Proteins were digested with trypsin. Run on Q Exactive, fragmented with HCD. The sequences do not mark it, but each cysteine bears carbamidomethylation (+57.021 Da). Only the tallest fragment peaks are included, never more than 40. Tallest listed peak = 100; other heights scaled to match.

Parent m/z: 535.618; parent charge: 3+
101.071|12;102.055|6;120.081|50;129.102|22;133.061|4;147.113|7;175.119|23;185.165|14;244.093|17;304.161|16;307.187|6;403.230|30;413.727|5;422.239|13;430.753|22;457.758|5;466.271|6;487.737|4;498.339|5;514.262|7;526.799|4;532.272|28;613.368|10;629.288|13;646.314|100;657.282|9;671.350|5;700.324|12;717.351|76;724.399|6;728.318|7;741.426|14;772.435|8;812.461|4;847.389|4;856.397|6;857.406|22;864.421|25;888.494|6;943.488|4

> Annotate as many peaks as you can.
Imm-Q at 101.071 | Imm-E at 102.055 | Imm-F at 120.081 | b2²⁺ at 129.102 | y1 at 175.119 | int. DQ at 244.093 | y2 at 304.161 | b5²⁺ at 307.187 | y3 at 403.230 | y8-H2O²⁺ at 487.737 | b4 at 498.339 | y4-H2O at 514.262 | y4 at 532.272 | b5 at 613.368 | y5-NH3 at 629.288 | y5 at 646.314 | y6-NH3 at 700.324 | y6 at 717.351 | b6-NH3 at 724.399 | b6 at 741.426 | y7-NH3 at 847.389 | y7 at 864.421 | b7 at 888.494

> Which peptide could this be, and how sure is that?
* KKQIDQFANEVER: 99%